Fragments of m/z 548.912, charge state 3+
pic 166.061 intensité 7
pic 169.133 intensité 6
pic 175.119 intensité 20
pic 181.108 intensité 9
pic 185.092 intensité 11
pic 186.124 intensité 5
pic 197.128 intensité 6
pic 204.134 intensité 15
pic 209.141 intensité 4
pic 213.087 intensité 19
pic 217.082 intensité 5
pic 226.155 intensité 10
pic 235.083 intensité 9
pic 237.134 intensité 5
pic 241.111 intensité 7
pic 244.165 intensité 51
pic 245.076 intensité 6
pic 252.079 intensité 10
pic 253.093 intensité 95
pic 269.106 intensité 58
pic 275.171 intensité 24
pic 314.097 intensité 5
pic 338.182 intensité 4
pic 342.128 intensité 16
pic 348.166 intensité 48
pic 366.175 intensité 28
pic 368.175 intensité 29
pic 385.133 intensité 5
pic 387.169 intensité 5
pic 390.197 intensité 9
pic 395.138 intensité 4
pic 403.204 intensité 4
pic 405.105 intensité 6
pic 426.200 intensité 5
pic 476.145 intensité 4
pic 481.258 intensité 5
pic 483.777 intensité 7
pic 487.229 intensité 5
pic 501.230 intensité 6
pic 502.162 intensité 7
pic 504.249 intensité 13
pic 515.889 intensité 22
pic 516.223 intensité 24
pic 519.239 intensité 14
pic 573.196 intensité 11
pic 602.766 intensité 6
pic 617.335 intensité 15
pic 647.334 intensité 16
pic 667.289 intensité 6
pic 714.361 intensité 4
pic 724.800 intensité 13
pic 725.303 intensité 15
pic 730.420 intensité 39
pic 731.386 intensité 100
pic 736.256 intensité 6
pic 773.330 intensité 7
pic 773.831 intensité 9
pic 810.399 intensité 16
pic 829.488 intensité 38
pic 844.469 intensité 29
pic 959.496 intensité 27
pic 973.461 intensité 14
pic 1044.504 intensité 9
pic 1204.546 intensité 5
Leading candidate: VPDEC[Carbamidomethyl]AYYKEDAGK, 0.99
Mods: carbamidomethylation on C5
Formula: C71H105N17O26S
Monoisotopic mass: 1643.7137 Da
Explained intensity: 24%
Bond coverage: 12 of 13
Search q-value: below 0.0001
Residues the ladder does not order: G13-K14
Peak assignments: {"204.134": "y2", "275.171": "y3", "390.197": "y4", "519.239": "y5", "647.334": "y6", "810.399": "y7", "973.461": "y8", "487.229": "y8^2", "1044.504": "y9", "602.766": "y10^2", "667.289": "y11^2", "724.800": "y12^2", "773.330": "y13^2", "515.889": "y13^3", "197.128": "b2", "186.124": "y2-H2O", "501.230": "y5-H2O", "169.133": "a2", "516.223": "y13^3 13C", "725.303": "y12^2 13C", "773.831": "y13^2 13C"}
Probably co-isolated: HDIPMSAVAR (2+), giving y1 175.119, b2 253.093, b3 366.175, y7 731.386, y8 844.469, y9 959.496

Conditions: Organisms in this study: Alteromonas macleodii and Ruegeria pomeroyi DSS-3. Recorded for this sample: strain: DSS-3; material: cells; medium: acetate. Proteins were digested with trypsin. Spectra were acquired on Orbitrap Fusion.